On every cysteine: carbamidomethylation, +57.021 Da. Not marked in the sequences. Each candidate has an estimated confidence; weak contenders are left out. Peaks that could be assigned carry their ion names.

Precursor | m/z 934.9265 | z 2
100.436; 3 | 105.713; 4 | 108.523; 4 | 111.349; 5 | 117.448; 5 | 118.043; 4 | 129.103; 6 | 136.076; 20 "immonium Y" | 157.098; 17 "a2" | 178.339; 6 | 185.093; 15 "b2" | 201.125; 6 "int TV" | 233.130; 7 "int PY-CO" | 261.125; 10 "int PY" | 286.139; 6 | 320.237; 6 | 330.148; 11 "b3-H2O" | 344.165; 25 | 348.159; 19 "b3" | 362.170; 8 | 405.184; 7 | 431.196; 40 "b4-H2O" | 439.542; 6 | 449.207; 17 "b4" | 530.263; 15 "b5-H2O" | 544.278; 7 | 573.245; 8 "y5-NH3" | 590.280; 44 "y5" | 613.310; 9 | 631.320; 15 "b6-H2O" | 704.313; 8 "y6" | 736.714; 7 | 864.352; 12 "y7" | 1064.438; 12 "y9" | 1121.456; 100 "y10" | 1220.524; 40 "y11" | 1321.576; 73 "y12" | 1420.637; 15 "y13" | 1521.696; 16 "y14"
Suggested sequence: SPYTVTVGQ(deam)ACNPSACR
Assignment confidence: 95%
Alternative assignments: none in contention
Molecular formula: C76H121N23O28S2
Monoisotopic mass: 1867.8193 Da
Intensity explained: 82%
Cleavages seen: 10 of 16
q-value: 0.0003

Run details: The biological source of the sample is Homo sapiens. Sample conditions: strain: RKO; material: cell lysate; health: colorectal cancer; treatment: vehicle (DMSO). Cleaved with trypsin. Acquired on Orbitrap Fusion Lumos with HCD.